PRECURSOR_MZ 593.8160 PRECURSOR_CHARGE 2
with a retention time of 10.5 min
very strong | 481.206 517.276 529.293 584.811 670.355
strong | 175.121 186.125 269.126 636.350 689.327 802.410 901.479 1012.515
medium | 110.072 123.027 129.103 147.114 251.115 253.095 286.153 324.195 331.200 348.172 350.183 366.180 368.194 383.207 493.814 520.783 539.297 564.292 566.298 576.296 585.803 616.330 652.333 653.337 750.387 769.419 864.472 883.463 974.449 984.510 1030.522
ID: ERVLGDVNER - 0.99
Elemental formula: C48H83N17O18 | Theoretical neutral mass: 1185.6102 Da | Error: +6.1 ppm
Matched peaks:
- y1, 175.121
- b2-NH3, 269.126
- b2, 286.153
- b3-NH3, 368.194
- y4, 517.276
- y9-NH3++, 520.783
- y9++, 529.293
- p-H2O++, 584.811
- b6-NH3, 653.337
- b6, 670.355
- y6, 689.327
- b7, 769.419
- y7, 802.410
- b8, 883.463
- y8, 901.479
- a9, 984.510
- b9, 1012.515

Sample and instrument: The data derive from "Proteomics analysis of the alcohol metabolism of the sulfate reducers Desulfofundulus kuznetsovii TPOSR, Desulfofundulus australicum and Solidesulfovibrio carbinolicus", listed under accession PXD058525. The sample: material: cells; genotype: wild type; treatment: electron donor: ethanol; dose: 20 mM; medium: sulfate basal medium with cobalt and vitamin B12; time: mid-exponential phase. The sample was digested using trypsin. The mass spectrometer used was Orbitrap Exploris 480, with HCD as the fragmentation method.